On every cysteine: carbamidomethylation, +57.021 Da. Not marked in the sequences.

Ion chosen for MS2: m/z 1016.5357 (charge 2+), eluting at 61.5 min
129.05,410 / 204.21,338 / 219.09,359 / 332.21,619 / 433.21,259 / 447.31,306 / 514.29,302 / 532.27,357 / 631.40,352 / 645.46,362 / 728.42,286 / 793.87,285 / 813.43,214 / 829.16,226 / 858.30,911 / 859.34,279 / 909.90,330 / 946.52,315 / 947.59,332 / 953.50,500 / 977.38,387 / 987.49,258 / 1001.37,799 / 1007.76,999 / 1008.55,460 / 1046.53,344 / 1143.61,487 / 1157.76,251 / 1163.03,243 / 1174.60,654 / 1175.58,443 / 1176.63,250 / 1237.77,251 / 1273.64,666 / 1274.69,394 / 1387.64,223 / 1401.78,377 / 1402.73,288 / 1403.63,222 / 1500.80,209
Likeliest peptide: TTDDVVKVEVWDVVDKGK
Match confidence: 99%
Lower-ranked matches: none
Formula: C90H146N22O31; Theoretical neutral mass: 2031.0524 Da; Precursor error: +2.2 ppm; Matched intensity: 58%; Bond coverage: 11 of 17; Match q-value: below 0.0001; Protein match: Rab-like protein 6 (Rabl6, Q5U3K5); Residues: 89-106; Organism: Mus musculus; Measured neutral mass: 2031.057 Da
Labelled peaks:
y1-H2O 129.05
y2 204.21
y3 332.21
b4 433.21
y4 447.31
b5-H2O or y9-H2O^2 514.29
b5 532.27
b6 631.40
y6 645.46
y15^2 or b8 858.30
y8 946.52
b9 987.49
precursor-H2O^2 1007.76
y10 1174.60
y10+i 1175.58
y11 1273.64
y11+i 1274.69
b12 1387.64
y12 1401.78
y12+i 1402.73
y13 1500.80

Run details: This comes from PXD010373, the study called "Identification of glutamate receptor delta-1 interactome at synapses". Source organism: Mus musculus. Sample details: strain: Swiss; material: brain synaptic membrane fraction; time: postnatal day 15; extract: immunoprecipitation, on-bead tryptic digest. Protease used: trypsin. Mass spectrometer: Orbitrap Fusion Lumos. Fragmentation method: HCD. MS2 resolution: low (0.5 m/z tolerance).